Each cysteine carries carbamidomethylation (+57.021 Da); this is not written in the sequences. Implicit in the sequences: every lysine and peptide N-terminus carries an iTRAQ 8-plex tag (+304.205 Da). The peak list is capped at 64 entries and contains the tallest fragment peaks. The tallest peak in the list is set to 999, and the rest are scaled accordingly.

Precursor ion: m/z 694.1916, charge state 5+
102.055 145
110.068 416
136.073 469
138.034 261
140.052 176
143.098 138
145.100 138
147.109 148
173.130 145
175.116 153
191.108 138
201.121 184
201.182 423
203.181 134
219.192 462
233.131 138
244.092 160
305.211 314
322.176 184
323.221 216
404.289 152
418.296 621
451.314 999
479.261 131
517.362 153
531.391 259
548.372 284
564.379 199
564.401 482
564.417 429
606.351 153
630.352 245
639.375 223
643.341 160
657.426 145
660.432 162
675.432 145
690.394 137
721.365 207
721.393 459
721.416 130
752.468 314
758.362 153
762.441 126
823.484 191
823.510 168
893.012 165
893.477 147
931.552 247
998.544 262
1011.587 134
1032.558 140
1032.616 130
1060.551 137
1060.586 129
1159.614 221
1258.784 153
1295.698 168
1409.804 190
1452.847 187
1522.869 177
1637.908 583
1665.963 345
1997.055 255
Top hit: ILESGVEILHGVNLTVNEGEVHAIMGK (prob. 90%)
PTMs: only the fixed ones
Error: +2.9 ppm
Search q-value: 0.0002
Neutral mass: 3465.922 Da
Order not shown by the fragments: S4-L9, H10-G11, V12-N13, L14-H22, M25-G26
Fragment annotation:
y1 451.314
y3 639.375
y4 752.468
y5 823.510
b1 418.296
b2 531.391
b3 660.432
b9 1258.784
b11 1452.847
b13 1665.963
y16-H2O 1997.055
b15-H2O(2+) 931.552
immonium E 102.055
immonium H 110.068

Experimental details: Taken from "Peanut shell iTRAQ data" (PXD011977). Organism: Arachis hypogaea. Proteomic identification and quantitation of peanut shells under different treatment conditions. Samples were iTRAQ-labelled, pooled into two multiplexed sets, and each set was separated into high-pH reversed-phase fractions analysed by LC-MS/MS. Sample conditions: run type: fraction series; material: shell; extract: high-pH reversed-phase peptide fraction; itraq channels: mixed treatment conditions. Cleaved with trypsin. Note that the instrument was TripleTOF 5600.